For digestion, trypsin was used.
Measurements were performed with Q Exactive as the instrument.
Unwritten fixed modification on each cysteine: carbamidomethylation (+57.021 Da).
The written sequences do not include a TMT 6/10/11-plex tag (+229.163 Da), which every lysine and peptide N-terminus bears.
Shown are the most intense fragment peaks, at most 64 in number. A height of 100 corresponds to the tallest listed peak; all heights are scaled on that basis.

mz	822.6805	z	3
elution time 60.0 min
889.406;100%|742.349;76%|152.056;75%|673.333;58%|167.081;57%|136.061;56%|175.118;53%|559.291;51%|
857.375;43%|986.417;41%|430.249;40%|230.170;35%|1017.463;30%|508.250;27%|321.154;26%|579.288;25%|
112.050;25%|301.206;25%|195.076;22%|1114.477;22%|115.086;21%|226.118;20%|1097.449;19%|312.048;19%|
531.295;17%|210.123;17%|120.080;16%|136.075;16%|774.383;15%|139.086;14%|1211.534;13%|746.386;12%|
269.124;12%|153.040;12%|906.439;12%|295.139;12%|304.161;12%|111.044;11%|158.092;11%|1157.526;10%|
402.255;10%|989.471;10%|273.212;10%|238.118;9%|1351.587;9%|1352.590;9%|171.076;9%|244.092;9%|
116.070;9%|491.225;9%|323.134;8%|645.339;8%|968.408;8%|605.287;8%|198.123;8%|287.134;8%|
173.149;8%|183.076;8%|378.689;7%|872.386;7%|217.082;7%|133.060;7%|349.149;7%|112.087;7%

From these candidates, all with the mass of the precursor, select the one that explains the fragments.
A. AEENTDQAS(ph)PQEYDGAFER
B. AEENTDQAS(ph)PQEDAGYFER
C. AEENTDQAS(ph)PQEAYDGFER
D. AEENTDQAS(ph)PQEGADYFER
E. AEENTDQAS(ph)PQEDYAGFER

Select E (AEENTDQAS(ph)PQEDYAGFER). b and y ions matched in the spectrum: 15 for A, 15 for B, 15 for C, 14 for D and 17 for E.

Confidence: 0.99
Fragment annotation: 112.087 = imm(R-17); 120.080 = imm(F); 136.075 = imm(Y); 158.092 = y(1)-17; 175.118 = y(1); 217.082 = internal TD; 226.118 = y(3)^2+; 230.170 = cleaved tag; 244.092 = internal EN; 273.212 = a(1); 287.134 = y(2)-17; 301.206 = b(1); 304.161 = y(2); 402.255 = a(2); 430.249 = b(2); 491.225 = y(4)-17; 508.250 = y(4); 531.295 = a(3); 559.291 = b(3); 579.288 = y(5); 645.339 = a(4); 673.333 = b(4); 742.349 = y(6); 746.386 = a(5); 774.383 = b(5); 857.375 = y(7); 872.386 = b(6)-17; 889.406 = b(6); 968.408 = y(8)-18; 986.417 = y(8); 989.471 = a(7); 1017.463 = b(7); 1097.449 = y(9)-17; 1114.477 = y(9); 1157.526 = b(9)-98; 1211.534 = y(10); 1351.587 = y(12)-98; 1352.590 = y(12)-98 13C